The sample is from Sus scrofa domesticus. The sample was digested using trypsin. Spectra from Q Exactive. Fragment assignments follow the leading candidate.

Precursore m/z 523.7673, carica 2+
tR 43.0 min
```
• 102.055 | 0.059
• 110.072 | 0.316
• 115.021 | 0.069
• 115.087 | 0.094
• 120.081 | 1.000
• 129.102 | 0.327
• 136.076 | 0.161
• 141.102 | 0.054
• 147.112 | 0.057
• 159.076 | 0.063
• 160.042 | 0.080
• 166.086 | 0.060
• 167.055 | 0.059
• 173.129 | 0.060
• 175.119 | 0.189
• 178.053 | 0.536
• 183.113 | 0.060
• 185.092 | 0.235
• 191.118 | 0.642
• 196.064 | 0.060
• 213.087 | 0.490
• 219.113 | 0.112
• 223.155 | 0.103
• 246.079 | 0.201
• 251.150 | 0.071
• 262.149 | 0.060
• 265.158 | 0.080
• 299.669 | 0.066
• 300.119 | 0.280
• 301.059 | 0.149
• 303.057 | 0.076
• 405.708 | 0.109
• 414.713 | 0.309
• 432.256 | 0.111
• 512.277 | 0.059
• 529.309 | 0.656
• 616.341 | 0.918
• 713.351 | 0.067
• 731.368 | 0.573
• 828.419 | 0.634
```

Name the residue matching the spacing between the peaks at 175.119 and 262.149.
The gap is 87.030, which matches serine (S), residue mass 87.032.

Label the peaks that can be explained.
175.12 y1 +R; 262.15 y2 +S; 432.26 y4 +GL; 529.31 y5 +P; 265.16 y5^2; 616.34 y6 +S; 731.37 y7 +D; 828.42 y8 +P; 414.71 y8^2; 219.11 b2 +AF; 512.28 y5-NH3; 299.67 y6-H2O^2; 713.35 y7-H2O; 405.71 y8-H2O^2; 191.12 a2; 185.09 internal SP; 213.09 internal PD; 300.12 internal PDS; 120.08 imm(F)

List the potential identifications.
AFPDSPGLSR
Confidence: firm, 99%
Alternatives: none close

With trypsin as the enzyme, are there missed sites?
None present.

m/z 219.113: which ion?
The identity of the m/z 219.113 peak is b2: the first 2 residues (AF), charge 1+.